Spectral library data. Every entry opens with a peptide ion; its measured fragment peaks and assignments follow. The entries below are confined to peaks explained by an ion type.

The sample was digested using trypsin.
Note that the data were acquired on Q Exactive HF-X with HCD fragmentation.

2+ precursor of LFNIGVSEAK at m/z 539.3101
- 102.057 | 88 (imm(E))
- 120.083 | 999 (imm(F))
- 129.104 | 330 (y1-H2O)
- 130.088 | 101 (y1-NH3)
- 147.115 | 158 (y1)
- 200.142 | 196 (y2-H2O)
- 218.153 | 196 (y2)
- 228.137 | 74 (int NI)
- 233.168 | 915 (a2)
- 261.163 | 353 (b2)
- 262.123 | 130 (int FN)
- 285.160 | 68 (int NIG)
- 375.208 | 355 (b3)
- 434.230 | 203 (y4)
- 533.296 | 85 (y5)
- 590.323 | 816 (y6)
- 703.410 | 249 (y7)
- 800.423 | 114 (y8-NH3)
- 817.452 | 739 (y8)
- 964.523 | 213 (y9)
Reliability: 99%